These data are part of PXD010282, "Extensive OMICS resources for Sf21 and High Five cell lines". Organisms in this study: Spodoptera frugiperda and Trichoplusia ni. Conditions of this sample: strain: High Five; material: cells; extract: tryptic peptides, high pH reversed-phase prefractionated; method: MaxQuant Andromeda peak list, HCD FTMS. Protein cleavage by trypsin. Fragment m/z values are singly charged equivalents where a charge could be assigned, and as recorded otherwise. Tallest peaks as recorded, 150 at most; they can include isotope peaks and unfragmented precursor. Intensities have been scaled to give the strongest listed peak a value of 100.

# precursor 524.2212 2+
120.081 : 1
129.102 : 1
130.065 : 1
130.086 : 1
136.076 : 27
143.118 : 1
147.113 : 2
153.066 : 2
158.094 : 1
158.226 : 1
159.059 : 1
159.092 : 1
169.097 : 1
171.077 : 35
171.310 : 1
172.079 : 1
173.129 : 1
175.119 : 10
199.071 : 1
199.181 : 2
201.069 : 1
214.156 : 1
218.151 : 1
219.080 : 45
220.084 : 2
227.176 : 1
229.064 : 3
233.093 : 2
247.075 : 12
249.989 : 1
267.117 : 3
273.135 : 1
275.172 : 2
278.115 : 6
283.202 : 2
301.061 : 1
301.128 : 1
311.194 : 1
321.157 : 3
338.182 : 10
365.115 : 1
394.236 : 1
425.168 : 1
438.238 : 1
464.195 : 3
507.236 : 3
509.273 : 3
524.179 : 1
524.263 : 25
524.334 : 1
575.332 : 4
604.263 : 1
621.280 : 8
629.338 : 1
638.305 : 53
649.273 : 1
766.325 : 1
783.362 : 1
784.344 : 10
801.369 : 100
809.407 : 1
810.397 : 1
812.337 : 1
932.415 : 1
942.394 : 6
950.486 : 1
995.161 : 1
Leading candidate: DMYNWYR
Match confidence: 95%
Molecular formula: C48H62N12O13S; Calculated mass: 1046.4280 Da; Explained intensity: 72%; Cleavages seen: 5 of 6; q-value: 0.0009; Precursor neutral mass: 1046.428 Da
Ions assigned: y1 +R 175.119; y2 +Y 338.182; y4 +NW 638.305; y5 +Y 801.369; y6 +M 932.415; b2 +DM 247.075; y1-NH3 158.094; y2-NH3 321.157; y3-NH3 507.236; y4-NH3 621.280; y5-NH3 784.344; b2-H2O 229.064; a2 219.080; int. NW-CO 273.135; int. YN 278.115; int. NW 301.128; int. YNW 464.195; imm. Y 136.076; imm. W 159.092; a2 iso1 220.084